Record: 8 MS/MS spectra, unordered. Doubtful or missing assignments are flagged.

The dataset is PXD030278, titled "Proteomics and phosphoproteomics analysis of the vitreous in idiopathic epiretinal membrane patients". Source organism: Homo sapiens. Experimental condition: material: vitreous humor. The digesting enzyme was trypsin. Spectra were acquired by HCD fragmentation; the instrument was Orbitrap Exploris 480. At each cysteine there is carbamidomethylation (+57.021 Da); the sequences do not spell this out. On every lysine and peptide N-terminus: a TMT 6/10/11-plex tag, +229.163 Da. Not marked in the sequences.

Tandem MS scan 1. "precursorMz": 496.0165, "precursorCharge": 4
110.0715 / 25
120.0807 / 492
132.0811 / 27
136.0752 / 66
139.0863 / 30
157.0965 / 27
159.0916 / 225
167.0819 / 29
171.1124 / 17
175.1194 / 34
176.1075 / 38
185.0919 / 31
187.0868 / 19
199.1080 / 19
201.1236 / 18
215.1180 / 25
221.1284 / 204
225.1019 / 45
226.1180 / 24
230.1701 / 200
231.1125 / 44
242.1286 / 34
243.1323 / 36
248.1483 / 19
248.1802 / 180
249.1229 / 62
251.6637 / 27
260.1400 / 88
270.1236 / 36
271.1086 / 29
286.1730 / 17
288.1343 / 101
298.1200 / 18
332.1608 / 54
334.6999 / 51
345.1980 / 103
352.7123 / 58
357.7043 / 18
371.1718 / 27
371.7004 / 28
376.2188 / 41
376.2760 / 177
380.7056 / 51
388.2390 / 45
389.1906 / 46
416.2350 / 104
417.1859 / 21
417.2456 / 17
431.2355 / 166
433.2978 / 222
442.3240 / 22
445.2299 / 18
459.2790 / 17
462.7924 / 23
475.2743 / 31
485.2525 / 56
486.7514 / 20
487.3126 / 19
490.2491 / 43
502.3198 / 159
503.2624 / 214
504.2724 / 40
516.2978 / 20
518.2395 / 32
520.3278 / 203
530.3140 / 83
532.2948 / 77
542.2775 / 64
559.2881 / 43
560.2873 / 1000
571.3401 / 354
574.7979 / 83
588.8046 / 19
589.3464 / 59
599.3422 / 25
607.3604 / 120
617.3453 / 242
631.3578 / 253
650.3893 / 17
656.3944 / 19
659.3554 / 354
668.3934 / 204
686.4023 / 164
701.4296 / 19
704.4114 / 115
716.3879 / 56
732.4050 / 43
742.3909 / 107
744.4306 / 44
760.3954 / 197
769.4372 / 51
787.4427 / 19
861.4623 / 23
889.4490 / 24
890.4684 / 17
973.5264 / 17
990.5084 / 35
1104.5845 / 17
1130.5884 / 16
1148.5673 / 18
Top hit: none found

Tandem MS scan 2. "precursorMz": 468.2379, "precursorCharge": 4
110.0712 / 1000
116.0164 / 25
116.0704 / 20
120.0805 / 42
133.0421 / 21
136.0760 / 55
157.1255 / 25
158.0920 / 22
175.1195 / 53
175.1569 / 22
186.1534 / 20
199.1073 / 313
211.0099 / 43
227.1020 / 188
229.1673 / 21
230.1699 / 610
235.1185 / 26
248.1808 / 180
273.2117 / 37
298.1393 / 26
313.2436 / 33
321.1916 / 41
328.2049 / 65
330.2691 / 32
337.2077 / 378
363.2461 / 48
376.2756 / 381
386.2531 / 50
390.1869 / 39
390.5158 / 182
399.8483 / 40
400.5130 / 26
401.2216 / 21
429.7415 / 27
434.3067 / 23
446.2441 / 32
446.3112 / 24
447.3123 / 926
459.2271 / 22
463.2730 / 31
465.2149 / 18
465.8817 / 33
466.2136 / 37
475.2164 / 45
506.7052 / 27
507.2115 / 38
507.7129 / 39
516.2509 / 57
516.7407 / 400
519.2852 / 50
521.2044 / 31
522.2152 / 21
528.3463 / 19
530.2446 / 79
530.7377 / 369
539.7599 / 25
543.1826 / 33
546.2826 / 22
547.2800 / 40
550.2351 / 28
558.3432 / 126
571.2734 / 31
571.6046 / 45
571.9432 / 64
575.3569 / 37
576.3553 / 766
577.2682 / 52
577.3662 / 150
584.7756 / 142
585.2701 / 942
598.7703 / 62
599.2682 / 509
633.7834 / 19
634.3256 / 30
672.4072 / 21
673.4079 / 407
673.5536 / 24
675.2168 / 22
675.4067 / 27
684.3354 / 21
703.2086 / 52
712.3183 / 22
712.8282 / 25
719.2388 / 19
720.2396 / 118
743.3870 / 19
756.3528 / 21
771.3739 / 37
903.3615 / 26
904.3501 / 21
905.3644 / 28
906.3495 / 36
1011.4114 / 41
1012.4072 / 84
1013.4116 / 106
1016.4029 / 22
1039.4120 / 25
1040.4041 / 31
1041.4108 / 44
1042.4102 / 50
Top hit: SRMPEGTRPEAK with an iron(III) ion in place of three protons (+52.911 Da); the site is not settled (prob. 80%)
Annotation: 376.2756 y1, 447.3123 y2, 576.3553 y3, 673.4079 y4, 337.2077 y4++, 585.2701 y8++, 390.5158 y8+++, 1041.4108 b7, 599.2682 b8++, 399.8483 b8+++, 712.3183 b10++, 558.3432 y3-H2O, 328.2049 y4-H2O++, 199.1073 internal-PE-CO, 227.1020 internal-PE, 298.1393 internal-PEA, 230.1699 intact tag, 1042.4102 b7 13C

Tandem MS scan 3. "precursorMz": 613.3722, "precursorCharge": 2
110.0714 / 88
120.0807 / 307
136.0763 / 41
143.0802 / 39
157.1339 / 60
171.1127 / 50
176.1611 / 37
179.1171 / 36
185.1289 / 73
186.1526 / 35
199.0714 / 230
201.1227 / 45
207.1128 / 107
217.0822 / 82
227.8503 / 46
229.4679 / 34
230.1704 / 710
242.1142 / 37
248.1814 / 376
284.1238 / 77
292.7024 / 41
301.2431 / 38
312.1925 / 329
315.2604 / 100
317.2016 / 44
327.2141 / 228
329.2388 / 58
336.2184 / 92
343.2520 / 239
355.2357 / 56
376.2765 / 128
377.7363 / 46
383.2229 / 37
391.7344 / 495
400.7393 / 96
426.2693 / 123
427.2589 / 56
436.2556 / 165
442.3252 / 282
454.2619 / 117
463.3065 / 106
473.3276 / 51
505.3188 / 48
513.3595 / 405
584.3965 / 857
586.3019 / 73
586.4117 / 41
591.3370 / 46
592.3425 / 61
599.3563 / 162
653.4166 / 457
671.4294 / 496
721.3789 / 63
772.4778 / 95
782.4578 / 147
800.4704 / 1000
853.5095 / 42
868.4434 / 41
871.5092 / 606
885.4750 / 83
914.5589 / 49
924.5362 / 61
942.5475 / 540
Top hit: LVAASQ[-17.0265]AALGL (prob. 75%)
Annotation: 343.2520 b1, 442.3252 b2, 513.3595 b3, 584.3965 b4, 671.4294 b5, 782.4578 b6, 853.5095 b7, 924.5362 b8, 171.1127 y2-H2O, 355.2357 y4-H2O, 653.4166 b5-H2O, 315.2604 a1, 230.1704 intact tag

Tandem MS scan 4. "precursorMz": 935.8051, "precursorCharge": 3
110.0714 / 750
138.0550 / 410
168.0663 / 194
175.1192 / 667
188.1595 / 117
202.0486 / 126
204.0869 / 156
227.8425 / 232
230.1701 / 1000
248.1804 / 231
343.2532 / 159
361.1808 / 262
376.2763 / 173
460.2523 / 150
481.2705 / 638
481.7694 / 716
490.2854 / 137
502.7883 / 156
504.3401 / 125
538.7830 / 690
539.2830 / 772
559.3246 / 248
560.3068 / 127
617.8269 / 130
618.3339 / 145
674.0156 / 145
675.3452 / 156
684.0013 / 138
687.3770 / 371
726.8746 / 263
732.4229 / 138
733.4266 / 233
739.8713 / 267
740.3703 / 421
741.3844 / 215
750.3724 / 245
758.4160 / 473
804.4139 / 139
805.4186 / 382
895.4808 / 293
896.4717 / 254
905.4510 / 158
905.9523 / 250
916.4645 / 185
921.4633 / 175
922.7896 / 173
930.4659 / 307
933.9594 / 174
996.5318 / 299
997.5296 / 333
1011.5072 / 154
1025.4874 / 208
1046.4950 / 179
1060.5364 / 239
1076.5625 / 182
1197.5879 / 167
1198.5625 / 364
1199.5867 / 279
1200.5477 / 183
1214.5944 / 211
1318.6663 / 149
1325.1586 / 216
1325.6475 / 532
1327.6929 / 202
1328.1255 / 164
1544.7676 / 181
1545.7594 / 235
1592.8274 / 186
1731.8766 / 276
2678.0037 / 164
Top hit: IYSRPDDSVSELW[+31.9898]THAQVVGER (prob. 90%)
Mods: dioxidation on W13
Share of listed intensity explained: 53%
Source protein: Retinol-binding protein 3 (RBP3, P10745)
Stretches of unproven order: Y2-D6, S8-S10, G20-E21
Annotation: 175.1192 y1, 361.1808 y3, 460.2523 y4, 559.3246 y5, 687.3770 y6, 758.4160 y7, 895.4808 y8, 996.5318 y9, 1214.5944 y10, 1327.6929 y11, 343.2532 b1, 481.2705 b6++, 1076.5625 b7, 538.7830 b7++, 675.3452 b10++, 739.8713 b11++, 905.4510 b13++, 741.3844 y7-NH3, 1197.5879 y10-NH3, 732.4229 b4-NH3, 110.0714 H immonium, 230.1701 intact tag, 481.7694 b6++ 13C, 539.2830 b7++ 13C, 740.3703 b11++ 13C, 905.9523 b13++ 13C, 997.5296 y9 13C

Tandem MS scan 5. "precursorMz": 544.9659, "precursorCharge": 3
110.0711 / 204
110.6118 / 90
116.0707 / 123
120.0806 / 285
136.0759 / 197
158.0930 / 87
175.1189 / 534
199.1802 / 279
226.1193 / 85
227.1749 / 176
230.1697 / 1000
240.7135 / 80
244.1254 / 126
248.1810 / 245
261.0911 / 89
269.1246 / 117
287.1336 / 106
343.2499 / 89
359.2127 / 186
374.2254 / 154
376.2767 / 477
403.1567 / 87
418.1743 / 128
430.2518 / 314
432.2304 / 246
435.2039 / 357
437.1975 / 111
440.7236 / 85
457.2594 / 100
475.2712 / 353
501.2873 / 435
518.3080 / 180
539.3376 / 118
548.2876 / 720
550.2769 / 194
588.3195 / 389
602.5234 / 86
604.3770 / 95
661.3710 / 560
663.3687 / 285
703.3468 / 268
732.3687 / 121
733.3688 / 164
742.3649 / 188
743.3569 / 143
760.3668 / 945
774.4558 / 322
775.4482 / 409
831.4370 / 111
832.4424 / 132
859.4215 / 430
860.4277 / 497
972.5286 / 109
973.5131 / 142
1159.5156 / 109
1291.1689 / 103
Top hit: EAASN[+0.9840]GVLLLMER (prob. 99%)
Mods: deamidation on N5
Share of listed intensity explained: 54%
Source protein: Cerebellin-2 (CBLN2, Q8IUK8)
Stretches of unproven order: M11-E12
Annotation: 175.1189 y1, 435.2039 y3, 548.2876 y4, 661.3710 y5, 774.4558 y6, 359.2127 b1, 430.2518 b2, 501.2873 b3, 588.3195 b4, 703.3468 b5, 760.3668 b6, 972.5286 b8, 158.0930 y1-NH3, 287.1336 y2-NH3, 418.1743 y3-NH3, 457.2594 y8-NH3++, 742.3649 b6-H2O, 732.3687 a6, 199.1802 internal-LL-CO, 227.1749 internal-LL, 261.0911 internal-ME, 230.1697 intact tag

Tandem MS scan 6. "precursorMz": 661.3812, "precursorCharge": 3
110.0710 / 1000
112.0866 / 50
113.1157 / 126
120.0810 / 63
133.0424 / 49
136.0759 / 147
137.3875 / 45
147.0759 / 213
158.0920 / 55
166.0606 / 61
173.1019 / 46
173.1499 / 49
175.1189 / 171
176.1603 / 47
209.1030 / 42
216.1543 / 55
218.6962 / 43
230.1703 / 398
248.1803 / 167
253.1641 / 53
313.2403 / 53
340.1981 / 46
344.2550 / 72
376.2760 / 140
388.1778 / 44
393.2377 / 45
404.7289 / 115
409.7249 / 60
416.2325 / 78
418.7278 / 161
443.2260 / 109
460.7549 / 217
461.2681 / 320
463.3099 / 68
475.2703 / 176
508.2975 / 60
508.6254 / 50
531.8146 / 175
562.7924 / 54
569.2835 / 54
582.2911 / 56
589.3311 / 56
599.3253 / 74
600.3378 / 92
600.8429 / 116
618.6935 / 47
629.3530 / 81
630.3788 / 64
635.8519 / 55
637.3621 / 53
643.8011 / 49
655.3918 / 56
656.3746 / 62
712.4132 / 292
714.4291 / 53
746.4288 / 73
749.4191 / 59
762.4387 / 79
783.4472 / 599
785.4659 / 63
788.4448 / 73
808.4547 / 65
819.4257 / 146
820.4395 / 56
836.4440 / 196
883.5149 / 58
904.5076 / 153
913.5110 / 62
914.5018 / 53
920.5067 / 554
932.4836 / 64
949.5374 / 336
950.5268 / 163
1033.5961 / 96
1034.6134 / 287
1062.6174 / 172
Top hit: RYEASLIHALRPAGAQ (prob. 90%)
Mods: only the fixed ones
Share of listed intensity explained: 59%
Source protein: Wnt inhibitory factor 1 (WIF1, Q9Y5W5)
Stretches of unproven order: R1-A4, P12-A15
Annotation: 147.0759 y1, 443.2260 y5, 599.3253 y6, 712.4132 y7, 783.4472 y8, 920.5067 y9, 460.7549 y9++, 1033.5961 y10, 749.4191 b4, 836.4440 b5, 418.7278 b5++, 949.5374 b6, 475.2703 b6++, 1062.6174 b7, 531.8146 b7++, 600.3378 b8++, 635.8519 b9++, 582.2911 y6-NH3, 819.4257 b5-NH3, 409.7249 b5-H2O++, 808.4547 a5, 209.1030 internal-HA, 110.0710 H immonium, 112.0866 R-NH3 immonium, 136.0759 Y immonium, 230.1703 intact tag, 600.8429 b8++ 13C

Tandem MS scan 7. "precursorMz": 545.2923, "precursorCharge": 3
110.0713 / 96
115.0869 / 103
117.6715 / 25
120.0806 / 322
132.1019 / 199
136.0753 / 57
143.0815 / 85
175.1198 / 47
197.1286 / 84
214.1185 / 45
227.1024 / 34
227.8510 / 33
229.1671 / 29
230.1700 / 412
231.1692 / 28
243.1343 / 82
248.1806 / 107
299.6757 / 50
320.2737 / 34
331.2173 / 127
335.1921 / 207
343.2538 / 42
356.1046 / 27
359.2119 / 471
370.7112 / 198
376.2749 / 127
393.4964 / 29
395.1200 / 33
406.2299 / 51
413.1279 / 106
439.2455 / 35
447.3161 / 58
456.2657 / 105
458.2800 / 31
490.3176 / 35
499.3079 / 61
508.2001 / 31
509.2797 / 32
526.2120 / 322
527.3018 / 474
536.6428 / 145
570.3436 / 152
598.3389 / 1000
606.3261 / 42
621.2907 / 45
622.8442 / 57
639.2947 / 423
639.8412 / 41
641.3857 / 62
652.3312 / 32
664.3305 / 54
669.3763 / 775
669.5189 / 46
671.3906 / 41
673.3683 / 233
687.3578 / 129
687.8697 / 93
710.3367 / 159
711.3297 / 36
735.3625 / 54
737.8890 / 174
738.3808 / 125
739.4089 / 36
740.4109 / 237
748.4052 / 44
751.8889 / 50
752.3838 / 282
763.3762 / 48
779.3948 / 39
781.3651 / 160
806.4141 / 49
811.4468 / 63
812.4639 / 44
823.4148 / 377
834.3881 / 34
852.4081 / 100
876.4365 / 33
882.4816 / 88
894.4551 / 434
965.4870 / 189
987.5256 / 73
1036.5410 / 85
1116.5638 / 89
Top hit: EPAAAAAALLGGEEI, carrying a sodium ion in place of a proton (+21.982 Da) at an undetermined site (prob. 90%)
Source protein: Dickkopf-related protein 3 (DKK3, Q9UBP4)
Annotation: 132.1019 y1, 526.2120 y5, 639.2947 y6, 752.3838 y7, 823.4148 y8, 894.4551 y9, 965.4870 y10, 359.2119 b1, 456.2657 b2, 527.3018 b3, 598.3389 b4, 669.3763 b5, 740.4109 b6, 811.4468 b7, 882.4816 b8, 243.1343 y2-H2O, 508.2001 y5-H2O, 621.2907 y6-H2O, 876.4365 y9-H2O, 331.2173 a1, 499.3079 a3, 570.3436 a4, 641.3857 a5, 115.0869 internal-AA-CO, 143.0815 internal-AA, 214.1185 internal-AAA, 395.1200 internal-GGE[+21.9819]E, 230.1700 intact tag

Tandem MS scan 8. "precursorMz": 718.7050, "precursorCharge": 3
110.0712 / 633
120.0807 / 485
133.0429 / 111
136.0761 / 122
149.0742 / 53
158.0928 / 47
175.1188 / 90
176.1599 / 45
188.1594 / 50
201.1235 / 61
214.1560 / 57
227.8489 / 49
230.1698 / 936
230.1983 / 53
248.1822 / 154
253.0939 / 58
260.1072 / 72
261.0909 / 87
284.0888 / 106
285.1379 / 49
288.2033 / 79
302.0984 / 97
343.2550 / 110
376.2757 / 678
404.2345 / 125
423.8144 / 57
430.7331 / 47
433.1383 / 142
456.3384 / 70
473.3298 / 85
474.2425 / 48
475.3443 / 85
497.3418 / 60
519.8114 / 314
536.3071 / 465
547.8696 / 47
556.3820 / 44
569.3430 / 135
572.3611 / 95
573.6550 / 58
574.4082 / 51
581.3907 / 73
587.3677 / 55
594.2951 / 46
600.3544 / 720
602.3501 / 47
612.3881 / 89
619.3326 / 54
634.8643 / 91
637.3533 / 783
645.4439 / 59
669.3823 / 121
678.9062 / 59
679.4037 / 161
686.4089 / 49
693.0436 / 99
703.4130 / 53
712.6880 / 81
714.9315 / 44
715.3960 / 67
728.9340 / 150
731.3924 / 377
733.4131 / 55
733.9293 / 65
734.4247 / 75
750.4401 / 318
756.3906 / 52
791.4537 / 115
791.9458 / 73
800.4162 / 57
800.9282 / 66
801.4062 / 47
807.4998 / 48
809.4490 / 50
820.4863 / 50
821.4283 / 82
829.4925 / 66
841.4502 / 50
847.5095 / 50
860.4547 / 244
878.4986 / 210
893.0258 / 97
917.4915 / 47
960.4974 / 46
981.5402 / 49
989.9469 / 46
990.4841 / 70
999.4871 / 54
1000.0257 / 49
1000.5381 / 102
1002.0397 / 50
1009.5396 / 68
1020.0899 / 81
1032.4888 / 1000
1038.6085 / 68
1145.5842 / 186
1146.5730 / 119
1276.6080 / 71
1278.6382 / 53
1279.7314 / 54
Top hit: SSPVMEGDLMQLTCK (prob. 99%)
Mods: only the fixed ones
Share of listed intensity explained: 50%
Source protein: Cell adhesion molecule 2 (CADM2, Q8N3J6)
Stretches of unproven order: S1-S2, P3-V4, E6-G7
Annotation: 376.2757 y1, 536.3071 y2, 637.3533 y3, 750.4401 y4, 878.4986 y5, 1009.5396 y6, 619.3326 y8++, 404.2345 b2, 600.3544 b4, 731.3924 b5, 1032.4888 b8, 1145.5842 b9, 1276.6080 b10, 733.4131 y4-NH3, 572.3611 a4, 260.1072 internal-MQ, 261.0909 internal-ME, 284.0888 internal-EGD-H2O, 302.0984 internal-EGD, 433.1383 internal-MEGD, 474.2425 internal-MQLT, 133.0429 C(cam) immonium, 230.1698 intact tag